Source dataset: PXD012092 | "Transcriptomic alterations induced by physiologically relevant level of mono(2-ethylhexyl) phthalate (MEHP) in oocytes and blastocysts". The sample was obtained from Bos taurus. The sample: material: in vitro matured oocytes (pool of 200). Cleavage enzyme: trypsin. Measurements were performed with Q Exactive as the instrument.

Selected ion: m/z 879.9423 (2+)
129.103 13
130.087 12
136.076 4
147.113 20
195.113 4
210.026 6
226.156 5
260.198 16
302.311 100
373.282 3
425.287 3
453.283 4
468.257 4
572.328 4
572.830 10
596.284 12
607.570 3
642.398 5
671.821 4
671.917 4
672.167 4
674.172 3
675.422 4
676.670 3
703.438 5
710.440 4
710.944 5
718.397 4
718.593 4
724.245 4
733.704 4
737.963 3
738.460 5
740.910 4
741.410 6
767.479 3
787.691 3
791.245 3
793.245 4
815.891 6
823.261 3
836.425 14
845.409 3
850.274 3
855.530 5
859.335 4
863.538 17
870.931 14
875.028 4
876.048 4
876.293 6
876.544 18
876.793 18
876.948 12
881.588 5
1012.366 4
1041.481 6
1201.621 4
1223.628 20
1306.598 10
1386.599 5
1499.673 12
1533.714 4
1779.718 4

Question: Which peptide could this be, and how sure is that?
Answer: KPNIGC[Carbamidomethyl]QQDSEELLK, almost certain, 99%

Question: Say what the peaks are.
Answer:
  129.103 y1-H2O
  130.087 y1-NH3
  147.113 y1
  226.156 b2
  260.198 y2
  373.282 y3
  425.287 a4
  453.283 b4
  718.397 y6
  815.891 y14++
  870.931 p-H2O++
  1041.481 b9
  1306.598 y11
  1386.599 b12
  1499.673 b13
  1533.714 y13

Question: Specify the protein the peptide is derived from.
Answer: Ubiquitin-like modifier-activating enzyme 6 (UBA6, A4FV03), residues 342 to 356.

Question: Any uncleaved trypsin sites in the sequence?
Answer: No missed cleavages.

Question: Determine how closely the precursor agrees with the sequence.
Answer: We calculate m/z 879.9382, so the error is +4.7 ppm.